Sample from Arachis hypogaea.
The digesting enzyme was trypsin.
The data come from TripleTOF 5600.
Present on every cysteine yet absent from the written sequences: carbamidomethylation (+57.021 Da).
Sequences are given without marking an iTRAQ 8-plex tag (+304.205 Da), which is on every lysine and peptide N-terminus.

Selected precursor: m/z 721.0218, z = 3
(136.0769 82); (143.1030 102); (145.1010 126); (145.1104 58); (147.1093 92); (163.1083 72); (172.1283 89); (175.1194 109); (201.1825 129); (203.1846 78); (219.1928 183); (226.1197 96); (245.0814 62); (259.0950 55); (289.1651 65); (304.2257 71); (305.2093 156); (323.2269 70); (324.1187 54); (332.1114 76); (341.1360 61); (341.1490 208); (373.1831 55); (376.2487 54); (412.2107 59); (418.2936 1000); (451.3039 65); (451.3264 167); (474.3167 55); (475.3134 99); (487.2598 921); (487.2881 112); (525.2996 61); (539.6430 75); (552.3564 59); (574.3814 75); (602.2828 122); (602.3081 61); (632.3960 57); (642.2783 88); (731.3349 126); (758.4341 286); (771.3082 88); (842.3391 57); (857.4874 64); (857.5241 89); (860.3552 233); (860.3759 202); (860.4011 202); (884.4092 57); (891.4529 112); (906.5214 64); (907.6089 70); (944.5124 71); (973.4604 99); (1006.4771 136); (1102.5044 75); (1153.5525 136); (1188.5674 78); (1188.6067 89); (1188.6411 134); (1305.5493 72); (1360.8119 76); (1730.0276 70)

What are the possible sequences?
LPQDVSDEIEEDPTGGR (confidence 99%)

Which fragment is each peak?
175.1194 → y1
226.1197 → internal PQ
259.0950 → internal EE
289.1651 → y3
332.1114 → internal SDE
341.1490 → internal PQD
373.1831 → y4-NH3
418.2936 → b1
487.2598 → y5
602.2828 → y6
642.2783 → internal PQDVSD
731.3349 → y7
758.4341 → b4
860.3759 → y8
973.4604 → y9
1102.5044 → y10
1188.6067 → b8

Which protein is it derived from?
Splicing factor 3B subunit (Ahy_A09g041801, A0A445BDU9), residues 1056 to 1072.

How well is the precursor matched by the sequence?
m/z calculated: 721.0236. Resulting error: -2.5 ppm.

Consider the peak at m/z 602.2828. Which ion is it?
The peak at m/z 602.2828 is y6: the last 6 residues (DPTGGR), charge 1+.

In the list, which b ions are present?
b1, b4 and b8.